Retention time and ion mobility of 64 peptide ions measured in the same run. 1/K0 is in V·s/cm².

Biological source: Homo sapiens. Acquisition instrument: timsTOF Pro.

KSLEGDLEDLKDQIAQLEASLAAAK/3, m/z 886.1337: 103.6 min, 1/K0 1.027
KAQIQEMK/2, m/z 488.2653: 4.6 min, 1/K0 0.839
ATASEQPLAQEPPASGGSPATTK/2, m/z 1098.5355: 36.4 min, 1/K0 1.189
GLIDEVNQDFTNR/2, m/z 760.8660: 64.4 min, 1/K0 1.038
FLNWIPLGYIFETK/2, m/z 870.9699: 107.8 min, 1/K0 1.107
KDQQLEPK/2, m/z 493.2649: 0.0 min, 1/K0 0.842
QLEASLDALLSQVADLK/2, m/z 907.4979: 104.7 min, 1/K0 1.234
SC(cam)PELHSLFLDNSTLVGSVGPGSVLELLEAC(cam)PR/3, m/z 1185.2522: 106.5 min, 1/K0 1.157
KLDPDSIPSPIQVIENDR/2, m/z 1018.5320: 75.8 min, 1/K0 1.187
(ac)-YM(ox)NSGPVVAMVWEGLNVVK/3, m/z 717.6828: 94.7 min, 1/K0 0.885
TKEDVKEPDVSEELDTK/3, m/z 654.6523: 35.4 min, 1/K0 0.854
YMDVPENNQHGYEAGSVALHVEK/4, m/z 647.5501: 46.6 min, 1/K0 0.951
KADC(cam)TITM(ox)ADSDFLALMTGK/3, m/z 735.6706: 83.0 min, 1/K0 0.997
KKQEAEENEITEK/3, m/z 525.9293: 8.8 min, 1/K0 0.781
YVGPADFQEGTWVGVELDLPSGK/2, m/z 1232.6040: 92.4 min, 1/K0 1.310
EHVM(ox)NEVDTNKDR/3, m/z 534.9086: 12.5 min, 1/K0 0.808
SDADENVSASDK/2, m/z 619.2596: 15.0 min, 1/K0 0.895
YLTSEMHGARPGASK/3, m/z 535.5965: 22.2 min, 1/K0 0.835
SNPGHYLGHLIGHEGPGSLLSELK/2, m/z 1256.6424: 65.9 min, 1/K0 1.356
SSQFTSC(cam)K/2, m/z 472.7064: 6.8 min, 1/K0 0.812
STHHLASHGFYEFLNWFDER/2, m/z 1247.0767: 78.3 min, 1/K0 1.302
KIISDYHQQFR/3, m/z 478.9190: 27.5 min, 1/K0 0.819
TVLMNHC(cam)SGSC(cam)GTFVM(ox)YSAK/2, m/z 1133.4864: 44.3 min, 1/K0 1.267
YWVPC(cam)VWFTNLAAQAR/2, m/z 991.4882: 100.0 min, 1/K0 1.194
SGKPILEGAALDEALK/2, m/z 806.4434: 55.0 min, 1/K0 1.067
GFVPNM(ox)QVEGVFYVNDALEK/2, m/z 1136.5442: 79.7 min, 1/K0 1.253
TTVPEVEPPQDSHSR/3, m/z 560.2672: 32.5 min, 1/K0 0.850
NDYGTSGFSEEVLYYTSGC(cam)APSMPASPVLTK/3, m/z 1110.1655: 90.3 min, 1/K0 1.109
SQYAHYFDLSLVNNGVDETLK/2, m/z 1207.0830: 77.4 min, 1/K0 1.326
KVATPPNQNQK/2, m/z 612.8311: 0.8 min, 1/K0 0.885
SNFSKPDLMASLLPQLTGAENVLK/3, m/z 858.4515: 95.9 min, 1/K0 0.989
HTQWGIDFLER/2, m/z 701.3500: 65.2 min, 1/K0 1.015
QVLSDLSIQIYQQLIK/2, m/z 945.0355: 98.6 min, 1/K0 1.157
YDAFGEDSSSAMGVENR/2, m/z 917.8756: 48.5 min, 1/K0 1.105
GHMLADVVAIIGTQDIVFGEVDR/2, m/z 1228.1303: 101.5 min, 1/K0 1.332
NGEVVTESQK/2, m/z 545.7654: 18.4 min, 1/K0 0.858
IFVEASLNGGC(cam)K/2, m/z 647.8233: 46.3 min, 1/K0 0.957
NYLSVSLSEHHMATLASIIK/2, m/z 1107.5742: 72.1 min, 1/K0 1.348
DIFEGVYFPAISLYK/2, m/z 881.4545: 103.1 min, 1/K0 1.126
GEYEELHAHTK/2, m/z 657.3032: 17.1 min, 1/K0 0.964
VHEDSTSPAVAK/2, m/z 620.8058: 14.4 min, 1/K0 0.919
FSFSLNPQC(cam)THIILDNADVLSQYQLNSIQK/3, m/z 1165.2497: 95.8 min, 1/K0 1.113
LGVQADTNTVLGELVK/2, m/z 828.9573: 75.9 min, 1/K0 1.099
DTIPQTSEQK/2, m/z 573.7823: 21.5 min, 1/K0 0.886
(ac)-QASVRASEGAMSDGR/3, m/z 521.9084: 36.7 min, 1/K0 0.809
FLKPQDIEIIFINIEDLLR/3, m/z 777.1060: 114.4 min, 1/K0 0.959
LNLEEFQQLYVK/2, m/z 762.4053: 77.6 min, 1/K0 1.092
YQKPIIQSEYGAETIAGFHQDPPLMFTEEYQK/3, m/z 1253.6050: 76.7 min, 1/K0 1.192
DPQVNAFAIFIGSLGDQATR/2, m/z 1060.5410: 105.2 min, 1/K0 1.211
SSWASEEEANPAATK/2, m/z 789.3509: 35.0 min, 1/K0 1.019
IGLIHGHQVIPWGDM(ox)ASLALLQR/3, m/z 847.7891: 77.3 min, 1/K0 1.006
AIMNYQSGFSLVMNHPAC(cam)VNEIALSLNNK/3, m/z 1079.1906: 87.7 min, 1/K0 1.124
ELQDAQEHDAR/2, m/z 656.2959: 13.9 min, 1/K0 0.965
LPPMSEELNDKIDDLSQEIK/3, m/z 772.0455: 77.5 min, 1/K0 0.954
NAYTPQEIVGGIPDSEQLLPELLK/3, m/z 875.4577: 101.5 min, 1/K0 1.024
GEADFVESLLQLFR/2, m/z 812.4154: 113.0 min, 1/K0 1.045
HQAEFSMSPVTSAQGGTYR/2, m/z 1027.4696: 43.6 min, 1/K0 1.165
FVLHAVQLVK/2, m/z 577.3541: 52.2 min, 1/K0 0.972
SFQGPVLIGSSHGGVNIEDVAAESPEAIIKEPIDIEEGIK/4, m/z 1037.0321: 94.0 min, 1/K0 1.176
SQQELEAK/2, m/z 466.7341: 7.4 min, 1/K0 0.823
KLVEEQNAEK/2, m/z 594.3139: 10.8 min, 1/K0 0.914
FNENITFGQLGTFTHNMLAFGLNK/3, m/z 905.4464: 101.2 min, 1/K0 1.028
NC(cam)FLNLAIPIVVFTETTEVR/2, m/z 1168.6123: 110.2 min, 1/K0 1.324
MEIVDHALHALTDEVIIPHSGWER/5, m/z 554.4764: 85.2 min, 1/K0 0.892